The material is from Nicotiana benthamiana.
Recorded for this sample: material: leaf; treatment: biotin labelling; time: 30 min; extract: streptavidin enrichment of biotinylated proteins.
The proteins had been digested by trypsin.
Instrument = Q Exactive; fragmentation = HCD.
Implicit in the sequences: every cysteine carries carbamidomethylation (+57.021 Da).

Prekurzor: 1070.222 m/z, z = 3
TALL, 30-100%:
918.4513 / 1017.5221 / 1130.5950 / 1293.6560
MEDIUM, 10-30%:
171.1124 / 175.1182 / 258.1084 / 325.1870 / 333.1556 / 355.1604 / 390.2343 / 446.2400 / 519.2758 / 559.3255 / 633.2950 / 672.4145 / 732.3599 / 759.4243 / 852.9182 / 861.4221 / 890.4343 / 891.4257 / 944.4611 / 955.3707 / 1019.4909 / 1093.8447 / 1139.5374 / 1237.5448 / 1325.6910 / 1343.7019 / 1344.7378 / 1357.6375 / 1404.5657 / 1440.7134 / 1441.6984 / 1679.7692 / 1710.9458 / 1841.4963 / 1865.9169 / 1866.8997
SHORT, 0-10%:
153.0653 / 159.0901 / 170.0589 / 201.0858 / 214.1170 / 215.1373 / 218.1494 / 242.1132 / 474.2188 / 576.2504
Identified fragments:
218.1494  y2
390.2343  y4
519.2758  y5
861.4221  y8
918.4513  y9
1017.5221  y10
1130.5950  y11
1293.6560  y12
1440.7134  y13
1865.9169  y17
1325.6910  y25++
333.1556  b3
446.2400  b4
559.3255  b5
672.4145  b6
1343.7019  b13
171.1124  internal GL
201.0858  internal EA
258.1084  internal EQ
355.1604  internal PEQ
Top candidate: GFQLILSGELDGLPEQAFYLVGNIDEATAK
Reliability: probable
Mods: none
Formula: C146H226N34O47
Calculated monoisotopic mass: 3207.6340 Da
Intensity explained: 55%
Cleavages seen: 14 of 29
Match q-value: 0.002
Residues whose order the peaks leave open: G1-Q3, S7-L13, P14-A17, N23-D25, A27-T28, A29-K30